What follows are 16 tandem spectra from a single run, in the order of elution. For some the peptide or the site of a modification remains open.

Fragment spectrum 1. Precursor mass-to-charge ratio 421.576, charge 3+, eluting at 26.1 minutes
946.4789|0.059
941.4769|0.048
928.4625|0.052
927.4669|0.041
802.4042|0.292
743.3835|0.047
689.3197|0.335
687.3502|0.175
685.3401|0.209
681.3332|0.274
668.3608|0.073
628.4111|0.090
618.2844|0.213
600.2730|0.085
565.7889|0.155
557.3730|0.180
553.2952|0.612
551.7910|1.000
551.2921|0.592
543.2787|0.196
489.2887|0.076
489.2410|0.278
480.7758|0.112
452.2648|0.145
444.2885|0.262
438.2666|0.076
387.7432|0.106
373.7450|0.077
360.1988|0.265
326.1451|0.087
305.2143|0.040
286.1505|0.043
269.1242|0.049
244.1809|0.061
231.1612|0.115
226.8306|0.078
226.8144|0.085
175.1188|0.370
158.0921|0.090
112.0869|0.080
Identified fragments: 175.1188: y_1; 689.3197: y_6; 802.4042: y_7; 489.2410: y_4; 360.1988: y_3; 618.2844: y_5; 557.3730: b_2-NH3; 452.2648: b_5^2; 231.1612: b_1^2; 480.7758: b_6^2; 387.7432: b_4^2; 628.4111: b_3-NH3; 158.0921: y_1-NH3; 600.2730: y_5-H2O; 112.0869: imm. R-NH3; 286.1505: y_2-NH3; 305.2143: cleaved tag
Peptide matches:
  [TMTpro]-RIAEEGQR, probability 0.99
Matched intensity: 39%
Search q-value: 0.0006
Measured neutral mass: 1261.706 Da
Order not shown by the fragments: none

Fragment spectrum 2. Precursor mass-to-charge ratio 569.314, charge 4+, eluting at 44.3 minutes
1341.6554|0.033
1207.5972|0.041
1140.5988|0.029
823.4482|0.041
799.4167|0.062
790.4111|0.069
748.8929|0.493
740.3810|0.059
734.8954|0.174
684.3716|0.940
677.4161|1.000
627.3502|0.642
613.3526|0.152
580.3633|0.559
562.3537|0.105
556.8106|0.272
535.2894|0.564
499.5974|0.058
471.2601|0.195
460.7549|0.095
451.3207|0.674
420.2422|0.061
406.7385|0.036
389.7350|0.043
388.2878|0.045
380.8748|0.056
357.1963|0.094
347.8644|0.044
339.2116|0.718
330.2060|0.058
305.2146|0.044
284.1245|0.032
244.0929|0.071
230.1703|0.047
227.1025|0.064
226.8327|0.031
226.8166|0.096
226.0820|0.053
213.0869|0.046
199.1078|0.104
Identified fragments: 677.4161: y_3; 684.3716: b_9^2; 339.2116: y_3^2; 451.3207: y_1; 627.3502: b_8^2; 535.2894: b_6^2; 580.3633: y_2; 748.8929: b_10^2; 471.2601: b_5^2; 562.3537: y_2-H2O; 199.1078: internal TP; 357.1963: b_6^3; 244.0929: internal NE; 790.4111: b_11-H2O^2; 227.1025: internal PE; 799.4167: b_11^2; 420.2422: b_1; 740.3810: b_10-NH3^2; 330.2060: y_3-H2O^2; 499.5974: b_10^3; 380.8748: b_7^3; 226.0820: internal NE-H2O; 305.2146: cleaved tag; 389.7350: y_4^2; 406.7385: b_4^2; 1140.5988: b_7
Peptide matches:
  [TMTpro]-DRHVEQALNETPEK[TMTpro], probability 0.99
Matched intensity: 86%
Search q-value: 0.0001
Measured neutral mass: 2273.227 Da
Order not shown by the fragments: R2-V4

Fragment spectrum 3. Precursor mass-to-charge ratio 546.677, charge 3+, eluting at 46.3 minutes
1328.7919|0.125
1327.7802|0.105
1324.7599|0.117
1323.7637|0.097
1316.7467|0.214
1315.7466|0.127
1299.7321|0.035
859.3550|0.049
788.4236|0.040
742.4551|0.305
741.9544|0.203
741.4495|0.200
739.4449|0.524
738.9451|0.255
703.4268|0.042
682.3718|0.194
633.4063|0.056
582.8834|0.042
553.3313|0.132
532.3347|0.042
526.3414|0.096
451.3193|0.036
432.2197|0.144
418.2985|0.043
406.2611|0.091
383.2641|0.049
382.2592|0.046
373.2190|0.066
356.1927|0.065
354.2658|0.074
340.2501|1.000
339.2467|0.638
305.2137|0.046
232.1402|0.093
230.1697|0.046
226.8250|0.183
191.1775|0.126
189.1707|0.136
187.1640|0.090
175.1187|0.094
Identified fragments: 526.3414: b_4^2; 175.1187: y_1; 373.2190: y_3; 356.1927: y_3-NH3; 633.4063: b_6^2; 305.2137: cleaved tag; 418.2985: b_1; 582.8834: b_5^2; 788.4236: y_7
Peptide matches:
  [TMTpro]-IK[TMTpro]SNITPTR, probability 0.90
Matched intensity: 9%
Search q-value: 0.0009
Measured neutral mass: 1637.009 Da
Order not shown by the fragments: S3-N4, P7-T8

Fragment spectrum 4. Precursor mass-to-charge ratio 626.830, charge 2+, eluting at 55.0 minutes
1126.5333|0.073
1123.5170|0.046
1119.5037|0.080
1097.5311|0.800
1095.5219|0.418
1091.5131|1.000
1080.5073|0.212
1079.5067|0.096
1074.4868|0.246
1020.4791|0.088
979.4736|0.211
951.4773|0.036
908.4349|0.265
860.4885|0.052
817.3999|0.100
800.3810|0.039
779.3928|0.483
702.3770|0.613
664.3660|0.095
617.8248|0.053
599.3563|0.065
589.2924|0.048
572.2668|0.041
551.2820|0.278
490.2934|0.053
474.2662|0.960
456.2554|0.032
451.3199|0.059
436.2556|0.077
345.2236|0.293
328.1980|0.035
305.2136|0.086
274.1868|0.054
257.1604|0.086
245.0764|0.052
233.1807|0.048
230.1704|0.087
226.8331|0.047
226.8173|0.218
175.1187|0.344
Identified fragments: 474.2662: y_4; 702.3770: y_6; 779.3928: b_4; 175.1187: y_1; 345.2236: y_3; 551.2820: b_2; 908.4349: b_5; 979.4736: b_6; 817.3999: y_7; 664.3660: b_3; 257.1604: y_2-NH3; 305.2136: cleaved tag; 436.2556: b_1; 274.1868: y_2; 617.8248: parent-H2O^2; 245.0764: internal DE; 589.2924: y_5; 572.2668: y_5-NH3; 800.3810: y_7-NH3; 951.4773: a_6; 328.1980: y_3-NH3; 456.2554: y_4-H2O
Peptide matches:
  [TMTpro]-MDIDEAVR, probability 0.99
Matched intensity: 54%
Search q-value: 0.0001
Measured neutral mass: 1251.645 Da
Order not shown by the fragments: none

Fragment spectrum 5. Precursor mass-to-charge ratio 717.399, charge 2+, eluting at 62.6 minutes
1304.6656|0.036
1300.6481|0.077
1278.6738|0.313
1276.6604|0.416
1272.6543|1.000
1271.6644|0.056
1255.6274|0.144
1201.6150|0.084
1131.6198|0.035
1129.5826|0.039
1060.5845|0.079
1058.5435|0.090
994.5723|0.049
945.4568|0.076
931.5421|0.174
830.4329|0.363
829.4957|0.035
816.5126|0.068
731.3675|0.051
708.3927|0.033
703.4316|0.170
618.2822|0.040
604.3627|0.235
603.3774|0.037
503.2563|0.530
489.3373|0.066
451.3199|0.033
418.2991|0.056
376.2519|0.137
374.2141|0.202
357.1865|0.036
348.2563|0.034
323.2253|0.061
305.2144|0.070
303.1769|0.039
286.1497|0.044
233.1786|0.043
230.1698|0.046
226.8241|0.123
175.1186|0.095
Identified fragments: 503.2563: y_5; 830.4329: y_8; 604.3627: b_3; 374.2141: y_4; 931.5421: b_6; 703.4316: b_4; 376.2519: b_1; 175.1186: y_1; 1058.5435: y_10; 1060.5845: b_7; 945.4568: y_9; 305.2144: cleaved tag; 816.5126: b_5; 489.3373: b_2; 731.3675: y_7; 286.1497: y_3-NH3; 618.2822: y_6; 303.1769: y_3; 357.1865: y_4-NH3; 1131.6198: b_8; 348.2563: a_1; 708.3927: parent-H2O^2
Peptide matches:
  [TMTpro]-AIDVIDEAGAR, probability 0.99
Matched intensity: 50%
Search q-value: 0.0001
Measured neutral mass: 1432.783 Da
Order not shown by the fragments: G9-A10

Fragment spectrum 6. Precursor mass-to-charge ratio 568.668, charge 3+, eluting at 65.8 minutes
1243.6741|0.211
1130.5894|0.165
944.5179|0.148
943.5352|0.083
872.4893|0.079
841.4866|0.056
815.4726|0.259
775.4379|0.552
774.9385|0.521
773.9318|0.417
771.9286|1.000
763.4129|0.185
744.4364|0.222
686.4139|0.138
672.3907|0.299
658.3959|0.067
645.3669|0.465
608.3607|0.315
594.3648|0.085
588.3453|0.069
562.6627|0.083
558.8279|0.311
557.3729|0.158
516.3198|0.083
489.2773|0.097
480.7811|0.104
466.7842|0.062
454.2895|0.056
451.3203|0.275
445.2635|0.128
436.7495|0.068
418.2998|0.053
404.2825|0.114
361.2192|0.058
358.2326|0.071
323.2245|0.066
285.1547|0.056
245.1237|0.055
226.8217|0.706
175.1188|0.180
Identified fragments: 645.3669: y_6; 608.3607: b_8^2; 558.8279: b_7^2; 672.3907: b_9^2; 815.4726: y_8; 744.4364: y_7; 1243.6741: y_11; 175.1188: y_1; 1130.5894: y_10; 557.3729: b_2-NH3; 944.5179: y_9; 445.2635: b_4^2; 480.7811: b_5^2; 489.2773: y_4; 943.5352: b_5-NH3; 562.6627: parent-H2O^3; 872.4893: b_4-NH3; 588.3453: y_5; 436.7495: b_4-NH3^2; 361.2192: y_3; 285.1547: internal GVQ; 245.1237: y_2-NH3
Peptide matches:
  [TMTpro]-RLWEAVGVQVSR, probability 0.99
Matched intensity: 44%
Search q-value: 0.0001
Measured neutral mass: 1702.982 Da
Order not shown by the fragments: V10-S11

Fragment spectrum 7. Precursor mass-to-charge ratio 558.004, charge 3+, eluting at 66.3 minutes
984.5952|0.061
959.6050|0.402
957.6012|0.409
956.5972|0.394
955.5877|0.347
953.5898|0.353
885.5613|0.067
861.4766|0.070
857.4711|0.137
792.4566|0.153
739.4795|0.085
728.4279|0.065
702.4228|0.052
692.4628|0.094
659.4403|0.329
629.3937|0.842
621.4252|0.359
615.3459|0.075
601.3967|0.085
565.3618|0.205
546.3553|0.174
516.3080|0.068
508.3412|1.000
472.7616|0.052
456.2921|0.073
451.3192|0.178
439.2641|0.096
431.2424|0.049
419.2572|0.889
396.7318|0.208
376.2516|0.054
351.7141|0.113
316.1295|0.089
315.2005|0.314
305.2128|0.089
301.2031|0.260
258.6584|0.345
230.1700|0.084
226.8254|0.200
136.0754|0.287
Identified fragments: 508.3412: y_2; 419.2572: b_1; 629.3937: b_3; 621.4252: y_3; 136.0754: imm. Y; 451.3192: y_1; 792.4566: b_4; 692.4628: y_4; 305.2128: cleaved tag; 601.3967: a_3; 861.4766: b_5-H2O; 516.3080: b_2
Peptide matches:
  [TMTpro]-NPLYSTAIGK[TMTpro], probability 0.99
Matched intensity: 45%
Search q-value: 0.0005
Measured neutral mass: 1670.990 Da
Order not shown by the fragments: S5-T6
Another precursor seems to contribute: [TMTpro]-AGILPIAR (2+), giving 456.2921: y_4; 546.3553: b_3; 659.4403: b_4; 739.4795: y_7

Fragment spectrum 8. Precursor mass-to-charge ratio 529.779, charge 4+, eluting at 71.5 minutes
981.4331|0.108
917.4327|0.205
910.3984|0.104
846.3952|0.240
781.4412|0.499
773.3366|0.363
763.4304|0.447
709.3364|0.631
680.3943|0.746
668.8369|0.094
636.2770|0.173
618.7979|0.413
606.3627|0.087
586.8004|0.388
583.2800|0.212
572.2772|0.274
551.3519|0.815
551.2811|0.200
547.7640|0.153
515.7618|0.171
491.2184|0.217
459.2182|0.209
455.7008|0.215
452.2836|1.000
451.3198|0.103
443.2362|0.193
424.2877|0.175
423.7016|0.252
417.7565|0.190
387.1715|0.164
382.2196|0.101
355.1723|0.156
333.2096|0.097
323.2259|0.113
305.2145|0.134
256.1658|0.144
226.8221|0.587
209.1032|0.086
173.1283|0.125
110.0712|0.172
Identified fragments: 452.2836: b_1; 551.3519: b_2; 680.3943: b_3; 709.3364: y_7-CH4SO; 781.4412: b_4; 763.4304: b_4-H2O; 618.7979: y_12^2; 586.8004: y_12-CH4SO^2; 773.3366: y_7; 572.2772: y_6-CH4SO; 423.7016: y_8-CH4SO^2; 846.3952: y_8-CH4SO; 491.2184: y_9^2; 455.7008: y_8^2; 583.2800: y_11^2; 459.2182: y_9-CH4SO^2; 917.4327: y_9-CH4SO; 551.2811: y_11-CH4SO^2; 443.2362: y_5-CH4SO; 424.2877: a_1; 636.2770: y_6; 110.0712: imm. H; 515.7618: y_10-CH4SO^2; 387.1715: y_7^2; 355.1723: y_7-CH4SO^2; 547.7640: y_10^2; 256.1658: internal AAL; 305.2145: cleaved tag; 981.4331: y_9; 910.3984: y_8; 209.1032: internal AH
Peptide matches:
  [TMTpro]-FVETVAALAHHEGM[Oxidation]GAR, probability 0.99
Matched intensity: 86%
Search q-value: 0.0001
Measured neutral mass: 2115.087 Da
Order not shown by the fragments: E12-R17

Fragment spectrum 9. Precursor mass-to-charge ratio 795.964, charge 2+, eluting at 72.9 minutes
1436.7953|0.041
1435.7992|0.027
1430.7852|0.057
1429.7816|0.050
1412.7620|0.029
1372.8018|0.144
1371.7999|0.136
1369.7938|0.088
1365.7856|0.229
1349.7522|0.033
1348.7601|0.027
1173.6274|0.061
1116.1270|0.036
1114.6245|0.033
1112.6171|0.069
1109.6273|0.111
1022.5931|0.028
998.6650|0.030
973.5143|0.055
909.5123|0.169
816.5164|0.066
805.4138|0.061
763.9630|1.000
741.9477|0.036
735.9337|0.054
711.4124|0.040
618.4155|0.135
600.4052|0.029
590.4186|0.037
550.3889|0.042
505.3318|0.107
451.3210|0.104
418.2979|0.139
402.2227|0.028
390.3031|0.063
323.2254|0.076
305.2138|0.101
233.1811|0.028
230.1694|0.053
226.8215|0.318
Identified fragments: 763.9630: parent-CH4SO^2; 909.5123: y_9-CH4SO; 418.2979: b_1; 618.4155: b_3; 1109.6273: y_11-CH4SO; 505.3318: b_2; 305.2138: cleaved tag; 816.5164: b_5; 390.3031: a_1; 1173.6274: y_11; 973.5143: y_9; 711.4124: y_7-CH4SO; 590.4186: a_3; 600.4052: b_3-H2O
Peptide matches:
  [TMTpro]-ISLPTPIM[Oxidation]SGVR, probability 0.90
Matched intensity: 53%
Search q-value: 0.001
Measured neutral mass: 1589.913 Da
Order not shown by the fragments: P4-T5, P6-R12

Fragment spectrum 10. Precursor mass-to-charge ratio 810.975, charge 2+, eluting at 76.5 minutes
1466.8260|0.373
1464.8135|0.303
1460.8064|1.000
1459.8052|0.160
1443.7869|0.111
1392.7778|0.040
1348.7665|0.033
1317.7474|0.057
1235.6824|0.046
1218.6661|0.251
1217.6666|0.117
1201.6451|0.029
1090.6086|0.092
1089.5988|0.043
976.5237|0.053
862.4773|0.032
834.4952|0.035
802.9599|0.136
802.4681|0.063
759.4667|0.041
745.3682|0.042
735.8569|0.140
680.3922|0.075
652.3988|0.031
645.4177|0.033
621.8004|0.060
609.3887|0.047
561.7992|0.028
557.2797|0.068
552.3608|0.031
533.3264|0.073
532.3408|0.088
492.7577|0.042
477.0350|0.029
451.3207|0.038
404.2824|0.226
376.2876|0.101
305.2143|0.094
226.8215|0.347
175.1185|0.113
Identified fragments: 404.2824: b_1; 1217.6666: y_11; 175.1185: y_1; 376.2876: a_1; 305.2143: cleaved tag; 532.3408: b_2; 802.4681: parent-NH3^2; 976.5237: y_9; 1089.5988: y_10; 759.4667: b_4; 645.4177: b_3; 862.4773: y_8
Peptide matches:
  [TMTpro]-VQLNSGMSLIVR, probability 0.90
Matched intensity: 21%
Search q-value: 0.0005
Measured neutral mass: 1619.935 Da
Order not shown by the fragments: S5-V11

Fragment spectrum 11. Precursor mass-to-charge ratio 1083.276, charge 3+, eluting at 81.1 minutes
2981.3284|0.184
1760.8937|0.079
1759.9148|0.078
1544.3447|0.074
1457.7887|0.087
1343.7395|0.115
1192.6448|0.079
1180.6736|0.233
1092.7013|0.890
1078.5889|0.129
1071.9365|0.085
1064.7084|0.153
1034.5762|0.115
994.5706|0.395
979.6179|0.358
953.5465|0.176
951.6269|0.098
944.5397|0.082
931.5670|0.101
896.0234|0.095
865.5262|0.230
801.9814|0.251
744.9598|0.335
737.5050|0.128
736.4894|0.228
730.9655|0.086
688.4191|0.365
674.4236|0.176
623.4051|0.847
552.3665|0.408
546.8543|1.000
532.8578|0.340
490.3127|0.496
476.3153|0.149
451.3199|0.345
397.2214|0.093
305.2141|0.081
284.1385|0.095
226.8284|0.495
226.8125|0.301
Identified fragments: 546.8543: b_4^2; 1092.7013: b_4; 623.4051: y_3; 490.3127: b_3^2; 552.3665: y_2; 994.5706: y_6; 688.4191: b_6^2; 979.6179: b_3; 451.3199: y_1; 744.9598: b_7^2; 801.9814: b_8^2; 1180.6736: y_8; 865.5262: y_5; 736.4894: y_4; 1064.7084: a_4; 1034.5762: b_12^2; 1343.7395: y_9; 951.6269: a_3; 284.1385: internal PW; 896.0234: b_10^2; 397.2214: internal IPW; 1457.7887: y_10; 944.5397: b_11-NH3^2; 305.2141: cleaved tag; 1759.9148: y_13
Peptide matches:
  [TMTpro]-K[TMTpro]NQIPWINSTNYSVEEIATK[TMTpro], probability 0.99
Matched intensity: 74%
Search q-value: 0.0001
Measured neutral mass: 3246.806 Da
Order not shown by the fragments: K1-Q3, P5-W6, S9-T10, S13-V14

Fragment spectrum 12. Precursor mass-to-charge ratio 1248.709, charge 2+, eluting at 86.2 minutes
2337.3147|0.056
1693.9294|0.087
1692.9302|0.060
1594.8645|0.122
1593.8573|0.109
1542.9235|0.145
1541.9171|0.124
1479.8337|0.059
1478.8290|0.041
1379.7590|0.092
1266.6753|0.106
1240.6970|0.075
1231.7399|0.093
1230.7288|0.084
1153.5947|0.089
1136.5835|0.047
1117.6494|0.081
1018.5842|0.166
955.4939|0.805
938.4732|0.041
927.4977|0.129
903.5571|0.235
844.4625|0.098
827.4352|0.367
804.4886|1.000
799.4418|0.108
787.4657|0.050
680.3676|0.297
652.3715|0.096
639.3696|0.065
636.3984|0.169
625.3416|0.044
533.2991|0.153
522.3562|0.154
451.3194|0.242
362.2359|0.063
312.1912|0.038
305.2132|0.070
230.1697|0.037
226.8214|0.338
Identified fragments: 804.4886: y_5; 955.4939: b_6; 827.4352: b_5; 680.3676: b_4; 451.3194: y_1; 903.5571: y_6; 636.3984: y_3; 1018.5842: y_7; 522.3562: y_2; 533.2991: b_3; 1542.9235: y_12 isotope; 927.4977: a_6; 1541.9171: y_12; 1594.8645: b_12 isotope; 1593.8573: b_12; 799.4418: a_5; 1266.6753: b_9; 652.3715: a_4; 1231.7399: y_9 isotope; 1379.7590: b_10; 1153.5947: b_8; 1693.9294: b_13 isotope; 1230.7288: y_9; 1117.6494: y_8; 305.2132: cleaved tag; 639.3696: internal PTILVD; 362.2359: b_1; 1692.9302: b_13; 1479.8337: b_11 isotope; 787.4657: y_5-NH3; 938.4732: b_6-NH3; 1478.8290: b_11; 312.1912: internal PTI
Peptide matches:
  [TMTpro]-GGNFFQPTILVDVPANAK[TMTpro], probability 0.99
Matched intensity: 89%
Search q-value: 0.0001
Measured neutral mass: 2495.403 Da
Order not shown by the fragments: G2-N3, P7-T8, P14-A15

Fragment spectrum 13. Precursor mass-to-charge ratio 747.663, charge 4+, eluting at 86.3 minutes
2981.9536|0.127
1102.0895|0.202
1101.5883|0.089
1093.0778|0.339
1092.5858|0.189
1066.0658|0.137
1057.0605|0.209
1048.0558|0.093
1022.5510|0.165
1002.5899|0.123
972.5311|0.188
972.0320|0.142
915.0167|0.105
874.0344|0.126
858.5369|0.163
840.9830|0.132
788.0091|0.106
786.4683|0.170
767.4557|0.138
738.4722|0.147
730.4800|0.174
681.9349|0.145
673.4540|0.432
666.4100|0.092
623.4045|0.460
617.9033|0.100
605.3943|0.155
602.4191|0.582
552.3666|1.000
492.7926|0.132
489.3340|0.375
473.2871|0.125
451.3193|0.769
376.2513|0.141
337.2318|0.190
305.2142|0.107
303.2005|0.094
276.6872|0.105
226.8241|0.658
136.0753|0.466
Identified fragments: 552.3666: y_2; 451.3193: y_1; 602.4191: b_3; 136.0753: imm. Y; 623.4045: y_3; 673.4540: b_4; 489.3340: b_2; 1093.0778: b_19-NH3^2; 1057.0605: b_18-H2O^2; 1102.0895: b_19^2 isotope; 1092.5858: b_19-H2O^2; 972.5311: b_16^2 isotope; 730.4800: b_5; 786.4683: y_4; 1022.5510: b_17^2; 858.5369: b_6; 605.3943: y_3-H2O; 972.0320: b_16^2; 376.2513: b_1; 1066.0658: b_18^2; 840.9830: b_14^2; 1002.5899: b_8; 305.2142: cleaved tag; 276.6872: y_2^2; 303.2005: y_3-H2O^2; 1101.5883: b_19^2
Peptide matches:
  [TMTpro]-ALLAGQSGISLIDHFDTSAYATK[TMTpro], probability 0.99
Matched intensity: 76%
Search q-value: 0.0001
Measured neutral mass: 2986.623 Da
Order not shown by the fragments: S7-G8, I9-H14, F15-D16

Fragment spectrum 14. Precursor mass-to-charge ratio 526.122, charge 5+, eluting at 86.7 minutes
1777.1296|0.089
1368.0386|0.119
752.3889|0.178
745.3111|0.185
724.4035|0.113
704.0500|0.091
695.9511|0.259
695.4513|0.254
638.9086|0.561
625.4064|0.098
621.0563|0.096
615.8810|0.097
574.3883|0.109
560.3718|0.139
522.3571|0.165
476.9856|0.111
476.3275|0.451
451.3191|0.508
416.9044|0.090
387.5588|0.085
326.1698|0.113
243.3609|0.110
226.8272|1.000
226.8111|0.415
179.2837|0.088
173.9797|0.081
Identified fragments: 638.9086: b_6^2; 451.3191: y_1; 476.3275: b_3^2; 695.9511: b_7^2 isotope; 695.4513: b_7^2; 522.3571: y_2; 326.1698: internal PVE; 574.3883: b_5^2
Peptide matches:
  [TMTpro]-LTK[TMTpro]PVELIATLDDSAK[TMTpro], probability 0.90
Matched intensity: 43%
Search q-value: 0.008
Measured neutral mass: 2625.574 Da
Order not shown by the fragments: L1-K3, P4-V5, I8-S14

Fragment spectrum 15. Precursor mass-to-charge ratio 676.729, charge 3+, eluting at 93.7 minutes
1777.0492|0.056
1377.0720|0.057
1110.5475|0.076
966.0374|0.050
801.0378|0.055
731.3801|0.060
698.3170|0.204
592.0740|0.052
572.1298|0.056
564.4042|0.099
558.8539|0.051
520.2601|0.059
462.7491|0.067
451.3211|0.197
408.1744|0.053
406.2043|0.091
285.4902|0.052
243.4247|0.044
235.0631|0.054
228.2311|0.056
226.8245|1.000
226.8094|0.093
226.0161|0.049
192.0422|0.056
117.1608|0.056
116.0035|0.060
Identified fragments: 698.3170: b_3; 451.3211: y_1; 564.4042: y_2; 1110.5475: b_7
Peptide matches:
  [TMTpro]-DMM[Oxidation]LLDALIQLK[TMTpro], probability 0.55
  [TMTpro]-DM[Oxidation]MLLDALIQLK[TMTpro], probability 0.35
Measured neutral mass: 2027.165 Da

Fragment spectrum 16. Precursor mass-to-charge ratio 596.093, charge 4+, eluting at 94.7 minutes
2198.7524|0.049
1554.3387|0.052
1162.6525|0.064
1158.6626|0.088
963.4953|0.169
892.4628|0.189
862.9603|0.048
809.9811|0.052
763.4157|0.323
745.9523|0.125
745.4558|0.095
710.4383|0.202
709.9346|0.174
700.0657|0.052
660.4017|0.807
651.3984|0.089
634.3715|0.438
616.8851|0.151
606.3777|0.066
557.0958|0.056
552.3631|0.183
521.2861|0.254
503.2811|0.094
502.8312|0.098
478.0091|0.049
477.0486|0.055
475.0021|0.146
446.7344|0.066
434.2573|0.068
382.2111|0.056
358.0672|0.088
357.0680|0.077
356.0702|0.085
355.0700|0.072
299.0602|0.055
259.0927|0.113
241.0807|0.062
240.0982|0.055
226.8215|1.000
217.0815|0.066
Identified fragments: 660.4017: y_9^2; 634.3715: b_3; 763.4157: b_4; 521.2861: b_2; 710.4383: y_10^2 isotope; 892.4628: b_5; 552.3631: y_7^2; 709.9346: y_10^2; 963.4953: b_6; 616.8851: y_8^2; 745.9523: y_11^2 isotope; 259.0927: internal EE; 502.8312: y_6^2; 745.4558: y_11^2; 503.2811: b_2-H2O; 651.3984: y_9-H2O^2; 434.2573: b_1; 606.3777: a_3; 217.0815: internal SE; 241.0807: internal EE-H2O; 809.9811: y_12^2
Peptide matches:
  [TMTpro]-ESIEEAVSEVVNALK[TMTpro]R, probability 0.99
Matched intensity: 63%
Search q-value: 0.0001
Measured neutral mass: 2380.343 Da
Order not shown by the fragments: V11-R16

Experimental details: The proteins were cleaved with trypsin. The experiment used Orbitrap Fusion Lumos as its mass spectrometer.